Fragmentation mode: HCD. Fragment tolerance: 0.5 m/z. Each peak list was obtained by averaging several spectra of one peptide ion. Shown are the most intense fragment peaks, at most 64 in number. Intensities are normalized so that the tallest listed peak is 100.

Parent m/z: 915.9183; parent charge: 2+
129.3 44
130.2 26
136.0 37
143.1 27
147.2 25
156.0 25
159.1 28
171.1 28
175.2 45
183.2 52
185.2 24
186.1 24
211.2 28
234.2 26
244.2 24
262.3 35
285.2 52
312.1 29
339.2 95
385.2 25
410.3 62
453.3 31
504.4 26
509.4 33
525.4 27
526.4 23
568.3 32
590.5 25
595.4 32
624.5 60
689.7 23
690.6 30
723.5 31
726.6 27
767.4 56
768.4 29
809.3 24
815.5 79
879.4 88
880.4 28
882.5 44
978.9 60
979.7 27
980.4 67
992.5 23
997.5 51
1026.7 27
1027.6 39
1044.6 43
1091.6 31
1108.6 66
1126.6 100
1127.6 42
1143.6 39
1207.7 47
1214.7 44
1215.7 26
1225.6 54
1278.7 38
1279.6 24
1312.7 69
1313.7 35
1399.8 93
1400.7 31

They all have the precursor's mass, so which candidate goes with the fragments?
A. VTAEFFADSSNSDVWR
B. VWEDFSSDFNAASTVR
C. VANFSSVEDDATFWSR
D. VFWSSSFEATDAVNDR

C, i.e. VANFSSVEDDATFWSR. b and y ions with a match: 3 for A, 2 for B, 12 for C and 2 for D.

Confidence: high
Fragment matches:
- 175.2: y1
- 262.3: y2
- 595.4: y4
- 767.4: y6
- 882.5: y7
- 997.5: y8
- 1126.6: y9
- 1225.6: y10
- 1312.7: y11
- 1399.8: y12
- 171.1: b2
- 285.2: b3
- 244.2: y2-H2O
- 143.1: a2
- 159.1: imm W
- 768.4: y6 iso1
- 1127.6: y9 iso1
- 1313.7: y11 iso1
- 1400.7: y12 iso1